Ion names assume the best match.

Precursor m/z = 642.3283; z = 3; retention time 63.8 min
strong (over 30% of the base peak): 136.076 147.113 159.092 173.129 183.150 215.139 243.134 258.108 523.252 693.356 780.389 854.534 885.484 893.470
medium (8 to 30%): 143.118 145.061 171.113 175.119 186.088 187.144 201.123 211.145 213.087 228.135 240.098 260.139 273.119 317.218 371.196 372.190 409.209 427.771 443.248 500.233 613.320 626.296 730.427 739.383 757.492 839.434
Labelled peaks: y1 +K at 147.113, y3 +FD at 409.209, y4 +N at 523.252, y6 +GI at 693.356, y7 +S at 780.389, y8 +L at 893.470, b2 +IE at 243.134, b3 +Q at 371.196, b4 +E at 500.233, b5 +L at 613.320, a2 at 215.139, int SGQ at 273.119, int SGIN at 372.190
Peptide call: IEQELFSGQLSGINFDK [confident]
Modified residues: none | Share of listed intensity explained: 37% | Backbone bonds with an ion: 10 of 16 | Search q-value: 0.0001 | Residues the ladder does not order: I1-E2, F6-Q9, G12-I13, F15-D16

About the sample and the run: The peptides come from proteins digested with trypsin. MS/MS fragmentation: HCD.